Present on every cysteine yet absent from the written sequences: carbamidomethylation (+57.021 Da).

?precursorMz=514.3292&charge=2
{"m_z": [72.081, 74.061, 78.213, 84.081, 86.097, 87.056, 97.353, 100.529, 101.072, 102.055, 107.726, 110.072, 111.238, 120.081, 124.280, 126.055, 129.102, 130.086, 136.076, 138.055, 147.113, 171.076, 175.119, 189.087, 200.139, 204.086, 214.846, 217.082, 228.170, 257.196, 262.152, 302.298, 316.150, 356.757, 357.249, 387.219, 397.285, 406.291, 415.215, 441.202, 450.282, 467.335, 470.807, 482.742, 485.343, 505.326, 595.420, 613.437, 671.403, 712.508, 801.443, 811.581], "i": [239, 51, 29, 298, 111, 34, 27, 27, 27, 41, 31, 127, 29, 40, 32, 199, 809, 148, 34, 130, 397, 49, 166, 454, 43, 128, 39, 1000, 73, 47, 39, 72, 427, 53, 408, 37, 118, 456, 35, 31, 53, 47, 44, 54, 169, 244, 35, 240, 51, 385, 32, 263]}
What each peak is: 217.082 [b2]; 129.102 [y1-H2O]; 406.291 [y7++]; 189.087 [a2]; 316.150 [b3]; 357.249 [y3]; 147.113 [y1]; 712.508 [y6]; 84.081 [imm(K-NH3)]; 811.581 [y7]; 505.326 [precursor-H2O++]; 613.437 [y5]; 72.081 [imm(V)]; 485.343 [y4]; 130.086 [y1-NH3]; 86.097 [imm(L/I)]; 228.170 [int. VK]; 356.757 [y6++]; 671.403 [b6]; 467.335 [y4-H2O]; 257.196 [int. KK]; 470.807 [y8++]; 102.055 [imm(E)]; 415.215 [b4]
Suggested sequence: SEVVKKPLK
ID confidence: confident
Modifications: none | Elemental formula: C47H86N12O13 | Theoretical neutral mass: 1026.6437 Da | Bond coverage: 7 of 8 | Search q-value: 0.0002 | Precursor neutral mass: 1026.644 Da

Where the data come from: The digest was prepared with trypsin.